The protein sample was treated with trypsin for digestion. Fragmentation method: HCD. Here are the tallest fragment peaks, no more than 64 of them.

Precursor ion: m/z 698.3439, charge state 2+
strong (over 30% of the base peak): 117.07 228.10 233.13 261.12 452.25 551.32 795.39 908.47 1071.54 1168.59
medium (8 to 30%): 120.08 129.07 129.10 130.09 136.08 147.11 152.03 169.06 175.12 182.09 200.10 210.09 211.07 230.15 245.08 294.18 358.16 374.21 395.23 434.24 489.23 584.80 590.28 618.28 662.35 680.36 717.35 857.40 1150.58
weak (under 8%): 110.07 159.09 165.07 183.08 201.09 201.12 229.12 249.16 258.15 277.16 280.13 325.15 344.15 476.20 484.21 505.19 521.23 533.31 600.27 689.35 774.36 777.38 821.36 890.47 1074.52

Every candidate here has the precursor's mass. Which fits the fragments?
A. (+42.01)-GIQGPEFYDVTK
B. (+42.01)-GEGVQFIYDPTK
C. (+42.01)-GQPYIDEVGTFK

Answer: C ((+42.01)-GQPYIDEVGTFK). Counting the matched b and y ions gives 1 for A, 1 for B and 13 for C.

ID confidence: secure, 99%
Peak annotations: 1168.59 y10, 233.13 internal PY-CO, 908.47 y8, 261.12 internal PY, 795.39 y7, 228.10 b2, 452.25 y4, 1071.54 y9, 551.32 y5, 489.23 internal PYID, 618.28 internal PYIDE, 294.18 y2, 136.08 immonium Y, 680.36 y6, 210.09 b2-H2O, 129.10 y1-H2O, 211.07 b2-NH3, 147.11 y1, 584.80 y10++, 374.21 internal PYI, 120.08 immonium F, 717.35 internal PYIDEV, 1150.58 y10-H2O, 434.24 y4-H2O, 395.23 y3, 662.35 y6-H2O, 200.10 a2, 358.16 internal IDE, 130.09 y1-NH3, 245.08 internal DE, 258.15 internal VGT, 229.12 internal ID, 777.38 y7-H2O, 344.15 internal DEV, 890.47 y8-H2O, 201.12 internal ID-CO, 325.15 b3, 277.16 y2-NH3, 521.23 internal YIDE, 533.31 y5-H2O